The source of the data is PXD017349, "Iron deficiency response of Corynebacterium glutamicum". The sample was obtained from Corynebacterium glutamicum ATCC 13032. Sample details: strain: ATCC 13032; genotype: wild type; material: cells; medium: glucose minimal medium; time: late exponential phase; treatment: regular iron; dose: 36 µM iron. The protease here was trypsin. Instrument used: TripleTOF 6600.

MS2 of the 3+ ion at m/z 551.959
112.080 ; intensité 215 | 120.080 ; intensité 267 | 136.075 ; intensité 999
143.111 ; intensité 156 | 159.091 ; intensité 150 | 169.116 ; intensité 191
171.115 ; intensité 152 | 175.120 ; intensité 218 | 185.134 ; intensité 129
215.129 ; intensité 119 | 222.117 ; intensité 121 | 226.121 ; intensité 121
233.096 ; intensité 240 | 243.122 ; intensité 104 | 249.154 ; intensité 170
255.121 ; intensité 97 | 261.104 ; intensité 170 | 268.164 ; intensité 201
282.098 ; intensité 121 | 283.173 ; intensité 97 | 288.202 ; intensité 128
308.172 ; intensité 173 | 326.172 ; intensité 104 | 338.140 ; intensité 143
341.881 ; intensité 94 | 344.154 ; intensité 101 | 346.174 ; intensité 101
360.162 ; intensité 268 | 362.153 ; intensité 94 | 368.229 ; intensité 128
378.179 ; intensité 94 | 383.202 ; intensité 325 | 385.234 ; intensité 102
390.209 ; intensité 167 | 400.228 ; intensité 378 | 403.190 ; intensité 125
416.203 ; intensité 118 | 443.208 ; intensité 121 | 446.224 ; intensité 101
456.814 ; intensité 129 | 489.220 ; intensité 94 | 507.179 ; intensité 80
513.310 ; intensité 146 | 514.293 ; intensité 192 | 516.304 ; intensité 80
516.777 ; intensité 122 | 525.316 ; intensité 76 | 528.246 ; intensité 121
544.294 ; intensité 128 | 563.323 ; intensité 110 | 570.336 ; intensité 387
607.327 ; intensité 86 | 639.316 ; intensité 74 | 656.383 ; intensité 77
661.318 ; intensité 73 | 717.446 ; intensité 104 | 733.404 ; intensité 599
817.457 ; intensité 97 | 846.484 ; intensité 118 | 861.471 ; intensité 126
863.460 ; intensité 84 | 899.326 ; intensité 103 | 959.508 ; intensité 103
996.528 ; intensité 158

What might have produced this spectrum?
MEVALTYIYGIGPAR (confidence 99%)

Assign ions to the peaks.
175.12,y1 +R
400.23,y4 +GPA
513.31,y5 +I
570.34,y6 +G
733.40,y7 +Y
846.48,y8 +I
360.16,b3 +MEV
383.20,y4-NH3
233.10,a2
226.12,GPA internal
268.16,IGP internal
136.08,Imm-Y

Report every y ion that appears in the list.
y1, y4, y5, y6, y7 and y8.